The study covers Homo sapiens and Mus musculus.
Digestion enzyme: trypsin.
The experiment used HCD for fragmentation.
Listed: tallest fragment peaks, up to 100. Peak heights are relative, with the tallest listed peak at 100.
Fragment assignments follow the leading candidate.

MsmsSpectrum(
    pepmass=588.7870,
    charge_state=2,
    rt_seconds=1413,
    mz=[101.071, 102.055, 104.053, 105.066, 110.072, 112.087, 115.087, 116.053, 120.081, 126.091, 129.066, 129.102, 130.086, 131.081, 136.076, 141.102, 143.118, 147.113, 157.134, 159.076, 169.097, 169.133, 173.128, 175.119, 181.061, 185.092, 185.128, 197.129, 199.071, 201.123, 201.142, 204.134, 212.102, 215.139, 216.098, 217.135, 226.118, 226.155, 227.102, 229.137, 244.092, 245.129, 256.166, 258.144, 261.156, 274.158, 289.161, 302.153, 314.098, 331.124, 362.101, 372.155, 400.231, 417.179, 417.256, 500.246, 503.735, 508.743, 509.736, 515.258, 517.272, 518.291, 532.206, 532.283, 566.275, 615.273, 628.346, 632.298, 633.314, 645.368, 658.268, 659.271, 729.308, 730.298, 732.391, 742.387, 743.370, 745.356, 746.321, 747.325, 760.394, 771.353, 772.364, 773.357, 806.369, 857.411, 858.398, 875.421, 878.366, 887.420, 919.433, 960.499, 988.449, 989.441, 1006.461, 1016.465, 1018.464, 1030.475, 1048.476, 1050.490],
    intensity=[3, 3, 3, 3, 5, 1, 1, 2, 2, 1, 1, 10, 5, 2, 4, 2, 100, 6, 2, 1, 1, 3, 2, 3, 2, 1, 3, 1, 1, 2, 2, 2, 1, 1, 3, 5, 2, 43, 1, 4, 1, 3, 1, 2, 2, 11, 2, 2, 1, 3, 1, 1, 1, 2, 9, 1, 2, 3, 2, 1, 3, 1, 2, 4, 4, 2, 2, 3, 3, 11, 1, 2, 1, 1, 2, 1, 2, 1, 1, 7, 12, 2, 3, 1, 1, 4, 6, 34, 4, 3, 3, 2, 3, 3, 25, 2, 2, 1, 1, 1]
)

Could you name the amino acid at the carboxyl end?
K = lysine.

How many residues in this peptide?
Its length is 9 residues.

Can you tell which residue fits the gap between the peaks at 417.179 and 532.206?
The gap comes to 115.027. The residue that fits is aspartate (D), residue mass 115.027.

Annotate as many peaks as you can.
147.113 y1
261.156 y2
417.256 y3
532.283 y4
645.368 y5
760.394 y6
875.421 y7
1006.461 y8
503.735 y8 2+
302.153 b2
417.179 b3
532.206 b4
129.102 y1-H2O
130.086 y1-NH3
400.231 y3-NH3
515.258 y4-NH3
628.346 y5-NH3
742.387 y6-H2O
743.370 y6-NH3
857.411 y7-H2O
858.398 y7-NH3
988.449 y8-H2O
989.441 y8-NH3
143.118 a1
274.158 a2
362.101 int(MDD)
500.246 int(DLDR)
104.053 imm M
112.087 imm R-NH3

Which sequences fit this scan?
- [Carbamidomethyl]-LMDDLDRNK	0.85

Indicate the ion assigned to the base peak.
The peak at m/z 143.118 is the ion a1, which here means the first residue (L), charge 1+, minus CO.